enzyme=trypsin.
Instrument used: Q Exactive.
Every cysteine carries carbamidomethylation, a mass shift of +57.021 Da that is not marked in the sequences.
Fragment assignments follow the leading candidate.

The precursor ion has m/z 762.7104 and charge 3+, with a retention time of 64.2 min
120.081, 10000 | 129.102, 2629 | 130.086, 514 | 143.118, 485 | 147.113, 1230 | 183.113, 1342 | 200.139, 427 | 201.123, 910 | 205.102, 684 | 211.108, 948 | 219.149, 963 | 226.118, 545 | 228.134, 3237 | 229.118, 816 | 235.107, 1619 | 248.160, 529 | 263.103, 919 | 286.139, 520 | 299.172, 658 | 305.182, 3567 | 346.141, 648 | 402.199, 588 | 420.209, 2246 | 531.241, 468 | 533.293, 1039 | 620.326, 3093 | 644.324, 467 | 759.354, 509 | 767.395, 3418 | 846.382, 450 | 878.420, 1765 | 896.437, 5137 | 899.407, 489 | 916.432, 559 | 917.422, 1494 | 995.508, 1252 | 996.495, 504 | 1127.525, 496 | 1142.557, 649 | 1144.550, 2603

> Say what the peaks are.
120.081 imm(F), 129.102 y1-H2O, 130.086 y1-NH3, 147.113 y1, 183.113 int. SL-H2O, 200.139 a2, 201.123 int. SL, 211.108 b2-NH3, 228.134 b2, 229.118 int. LD, 235.107 int. FS, 248.160 y2, 263.103 int. DF, 286.139 int. GLD, 299.172 b3, 305.182 y3, 402.199 y4-H2O, 420.209 y4, 533.293 y5, 620.326 y6, 767.395 y7, 878.420 y8-H2O, 896.437 y8, 899.407 b9-NH3, 916.432 b9, 995.508 y9, 1127.525 b11-NH3, 1144.550 b11

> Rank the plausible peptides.
LNASDKETGLDFVEFSLDGTK
Assignment confidence: 0.99
Other contenders: n/a